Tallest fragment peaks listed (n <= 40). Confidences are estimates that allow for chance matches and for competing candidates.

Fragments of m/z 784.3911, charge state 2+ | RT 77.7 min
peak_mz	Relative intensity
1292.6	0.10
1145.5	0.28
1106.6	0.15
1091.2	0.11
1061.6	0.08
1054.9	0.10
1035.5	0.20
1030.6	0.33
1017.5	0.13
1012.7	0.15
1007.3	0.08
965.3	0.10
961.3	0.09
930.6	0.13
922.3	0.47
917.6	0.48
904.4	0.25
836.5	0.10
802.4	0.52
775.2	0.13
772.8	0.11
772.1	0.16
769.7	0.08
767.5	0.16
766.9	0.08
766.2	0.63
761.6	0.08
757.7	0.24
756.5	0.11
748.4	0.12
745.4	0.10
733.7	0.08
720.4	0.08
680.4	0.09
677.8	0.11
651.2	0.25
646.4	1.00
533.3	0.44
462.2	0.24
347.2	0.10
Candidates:
1. GFAFDLDGVIADTAR | firm, 99%
Modified residues: none | Monoisotopic mass: 1566.7678 Da | Precursor error: -0.1 ppm | Share of listed intensity explained: 72% | Bond coverage: 10 of 14 | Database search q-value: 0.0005 | Measured neutral mass: 1566.768 Da
Fragment matches:
- y6, 646.4
- b7, 766.2
- y8, 802.4
- y9, 917.6
- b9, 922.3
- y5, 533.3
- y10, 1030.6
- y11, 1145.5
- b6, 651.2
- b9-H2O, 904.4
- y4, 462.2
- b10, 1035.5
- b11, 1106.6
- prec-H2O^2, 775.2
- b10-H2O, 1017.5
- b7-H2O, 748.4
- y12, 1292.6
- y7, 745.4
- y3, 347.2

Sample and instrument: Proteins were proteolysed with trypsin. For these measurements the instrument was LTQ Orbitrap Velos and fragmentation was done by CID. Fragments were measured at unit resolution, so match them within 0.5 m/z.